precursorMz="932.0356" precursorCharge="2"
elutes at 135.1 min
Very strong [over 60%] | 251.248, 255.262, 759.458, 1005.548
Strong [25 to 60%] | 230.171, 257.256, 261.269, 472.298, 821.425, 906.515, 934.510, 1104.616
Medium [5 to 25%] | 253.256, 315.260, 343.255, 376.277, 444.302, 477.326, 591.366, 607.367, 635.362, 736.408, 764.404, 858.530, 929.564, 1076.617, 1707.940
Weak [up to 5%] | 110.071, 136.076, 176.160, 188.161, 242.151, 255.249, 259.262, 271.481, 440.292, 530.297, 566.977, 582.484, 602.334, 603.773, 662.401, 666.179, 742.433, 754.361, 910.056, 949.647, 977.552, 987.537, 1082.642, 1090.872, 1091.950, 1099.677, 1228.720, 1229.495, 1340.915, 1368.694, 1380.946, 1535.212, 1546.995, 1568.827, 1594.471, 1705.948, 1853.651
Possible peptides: {"(tmt)-LEYEGIAVPANTK(tmt)": "very high, 99%"}
Mass error: +0.6 ppm; Share of listed intensity explained: 64%; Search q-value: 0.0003; Observed mass: 1862.057 Da; Order not shown by the fragments: none
Peak identities: 759.458 y5 | 1005.548 b7 | 230.171 cleaved tag | 934.510 b6 | 821.425 b5 | 1104.616 b8 | 472.298 b2 | 906.515 a6 | 764.404 b4 | 343.255 b1 | 376.277 y1 | 635.362 b3 | 929.564 y7 | 858.530 y6 | 591.366 y3 | 736.408 a4 | 315.260 a1 | 444.302 a2 | 477.326 y2 | 1076.617 a8 | 607.367 a3 | 977.552 a7 | 1228.720 y10 | 662.401 y4 | 742.433 y5-17 | 987.537 b7-18 | 1099.677 y9 | 1082.642 y9-17 | 136.076 immonium Y | 242.151 internal GIA

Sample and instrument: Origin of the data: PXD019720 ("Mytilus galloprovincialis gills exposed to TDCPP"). Sample organism: Mytilus galloprovincialis. Digestion enzyme: trypsin. Acquired on LTQ Orbitrap Elite.